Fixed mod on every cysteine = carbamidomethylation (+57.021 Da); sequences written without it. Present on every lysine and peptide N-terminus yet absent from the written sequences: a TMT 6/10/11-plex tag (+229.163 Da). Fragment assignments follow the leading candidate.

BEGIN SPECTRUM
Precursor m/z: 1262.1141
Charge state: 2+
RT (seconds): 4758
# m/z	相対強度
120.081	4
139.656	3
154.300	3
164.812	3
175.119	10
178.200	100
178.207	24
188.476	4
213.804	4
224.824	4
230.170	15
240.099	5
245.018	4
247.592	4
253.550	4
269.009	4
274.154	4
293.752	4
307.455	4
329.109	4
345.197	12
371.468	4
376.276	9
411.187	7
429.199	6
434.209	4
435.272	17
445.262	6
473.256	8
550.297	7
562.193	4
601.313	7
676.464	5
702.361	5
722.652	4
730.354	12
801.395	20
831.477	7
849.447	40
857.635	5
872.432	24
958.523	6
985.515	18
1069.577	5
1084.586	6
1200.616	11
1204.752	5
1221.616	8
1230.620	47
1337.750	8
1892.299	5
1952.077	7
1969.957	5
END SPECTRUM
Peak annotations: y(1) +R = 175.12, y(3) +LF = 435.27, y(4) +D = 550.30, y(7) +GLE = 849.45, b(1) +D = 345.20, b(2) +Q = 473.26, b(3) +Q = 601.31, b(4) +E = 730.35, b(5) +A = 801.40, b(6) +A = 872.43, b(7) +L = 985.52, b(8) +V = 1084.59, a(2) = 445.26, a(4) = 702.36, imm F = 120.08, cleaved tag = 230.17
Best hit: DQQEAALVDM(ox)VNDGLEDLFR, probability 99%
Elemental formula: C104[13C]4H172N27[15N]O39S
Explained intensity: 38%
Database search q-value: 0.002
Species: Mus musculus
Observed mass: 2522.214 Da

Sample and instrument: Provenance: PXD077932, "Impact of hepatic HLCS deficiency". Sampled organism(s): Mus musculus. Experimental condition: run type: fraction series; material: liver; genotype: Hlcs floxed; time: 24 h fasted; tmt mix: eGFP-injected control and iCre-injected Hlcs liver knockout; fraction: 19. Peptides were generated by digestion with trypsin. Spectra from Orbitrap Fusion Lumos, fragmentation method HCD.